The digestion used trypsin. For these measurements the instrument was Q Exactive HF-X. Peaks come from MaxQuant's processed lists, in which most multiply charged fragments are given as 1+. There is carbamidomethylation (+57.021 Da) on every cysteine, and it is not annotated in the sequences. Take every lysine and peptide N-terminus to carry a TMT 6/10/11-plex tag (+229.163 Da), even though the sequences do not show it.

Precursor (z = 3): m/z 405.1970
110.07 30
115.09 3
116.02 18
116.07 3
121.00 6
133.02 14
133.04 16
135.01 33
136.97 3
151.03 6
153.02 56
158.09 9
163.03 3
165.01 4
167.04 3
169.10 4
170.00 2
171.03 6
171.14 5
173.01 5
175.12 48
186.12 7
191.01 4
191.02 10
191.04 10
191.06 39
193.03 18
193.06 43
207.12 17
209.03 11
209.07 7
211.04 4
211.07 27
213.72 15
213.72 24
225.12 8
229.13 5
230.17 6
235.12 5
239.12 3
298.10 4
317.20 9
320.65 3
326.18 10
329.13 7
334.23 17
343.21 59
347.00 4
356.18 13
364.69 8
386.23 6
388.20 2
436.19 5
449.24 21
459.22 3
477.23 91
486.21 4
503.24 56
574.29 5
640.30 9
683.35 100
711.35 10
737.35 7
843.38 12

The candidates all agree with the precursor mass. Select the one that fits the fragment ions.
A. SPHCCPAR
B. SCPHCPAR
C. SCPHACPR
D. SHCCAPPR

Answer: B
The b and y ion matches total 7 for A, 12 for B, 10 for C and 2 for D.

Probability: 99%
Fragment annotation: imm(H) = 110.07, imm(C(cam)) = 133.04, y1-NH3 = 158.09, y1 = 175.12, y2-NH3 = 229.13, intact tag = 230.17, b1 = 317.20, y5++ = 320.65, y3-NH3 = 326.18, internal-CPA = 329.13, y3 = 343.21, b4++ = 356.18, b5++ = 436.19, a2 = 449.24, b2-H2O = 459.22, b2 = 477.23, y4-NH3 = 486.21, y4 = 503.24, b3 = 574.29, y5 = 640.30, a4 = 683.35, b4 = 711.35, y6 = 737.35